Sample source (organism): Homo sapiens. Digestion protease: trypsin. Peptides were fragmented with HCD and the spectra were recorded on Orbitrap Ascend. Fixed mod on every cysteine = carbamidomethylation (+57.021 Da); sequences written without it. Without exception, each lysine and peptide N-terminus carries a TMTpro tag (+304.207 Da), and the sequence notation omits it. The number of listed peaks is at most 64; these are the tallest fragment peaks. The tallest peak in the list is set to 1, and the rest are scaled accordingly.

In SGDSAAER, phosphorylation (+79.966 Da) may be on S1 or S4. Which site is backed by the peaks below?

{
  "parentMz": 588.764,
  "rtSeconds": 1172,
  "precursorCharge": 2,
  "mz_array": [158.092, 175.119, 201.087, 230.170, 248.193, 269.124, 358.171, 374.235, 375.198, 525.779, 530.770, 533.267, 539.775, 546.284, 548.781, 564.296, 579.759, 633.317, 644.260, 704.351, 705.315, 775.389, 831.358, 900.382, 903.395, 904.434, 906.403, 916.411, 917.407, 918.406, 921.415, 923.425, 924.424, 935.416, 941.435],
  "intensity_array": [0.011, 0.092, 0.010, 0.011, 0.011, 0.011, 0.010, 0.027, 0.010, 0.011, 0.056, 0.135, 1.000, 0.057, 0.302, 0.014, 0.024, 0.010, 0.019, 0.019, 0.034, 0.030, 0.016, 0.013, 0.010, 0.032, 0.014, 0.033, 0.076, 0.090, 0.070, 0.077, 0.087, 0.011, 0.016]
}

S1 is the site: S[+79.9663]GDSAAER. Looking at y5 at 533.267, b3 at 644.260 and y7 at 705.315, the match is with S1, not with S4.

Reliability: very high
What each peak is: y1 at 175.119, y3 at 375.198, y5 at 533.267, y7 at 705.315, b3 at 644.260, y1-NH3 at 158.092, y3-NH3 at 358.171, b3-H3PO4 at 546.284, b4-H3PO4 at 633.317, b5-H3PO4 at 704.351, b6-H3PO4 at 775.389, b7-H3PO4 at 904.434, p-H3PO4++ at 539.775, p-H2O++ at 579.759, internal-AE at 201.087